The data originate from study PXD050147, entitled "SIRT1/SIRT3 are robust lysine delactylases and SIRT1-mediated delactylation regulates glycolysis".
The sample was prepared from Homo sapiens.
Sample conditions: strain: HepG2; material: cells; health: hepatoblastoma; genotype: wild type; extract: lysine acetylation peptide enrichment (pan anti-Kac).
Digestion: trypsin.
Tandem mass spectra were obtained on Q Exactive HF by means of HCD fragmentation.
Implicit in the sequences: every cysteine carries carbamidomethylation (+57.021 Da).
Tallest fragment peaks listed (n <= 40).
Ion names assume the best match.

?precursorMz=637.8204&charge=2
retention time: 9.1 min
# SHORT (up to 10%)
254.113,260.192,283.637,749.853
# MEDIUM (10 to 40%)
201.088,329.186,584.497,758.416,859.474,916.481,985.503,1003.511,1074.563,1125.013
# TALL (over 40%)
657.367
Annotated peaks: 201.088 is b2 | 254.113 is b3-H2O | 657.367 is y5 | 758.416 is y6 | 859.474 is y7 | 916.481 is y8 | 985.503 is y9-H2O | 1003.511 is y9 | 1074.563 is y10
Best hit: EAASGTTPQK[Acetyl]SR
ID confidence: 99%
Other candidates: none in contention
Elemental formula: C51H87N17O21 | Precursor mass error: +0.0 ppm | Share of listed intensity explained: 81% | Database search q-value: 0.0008 | Taxon: Homo sapiens | Measured neutral mass: 1273.626 Da | Order taken from the database: E1-A2, P8-R12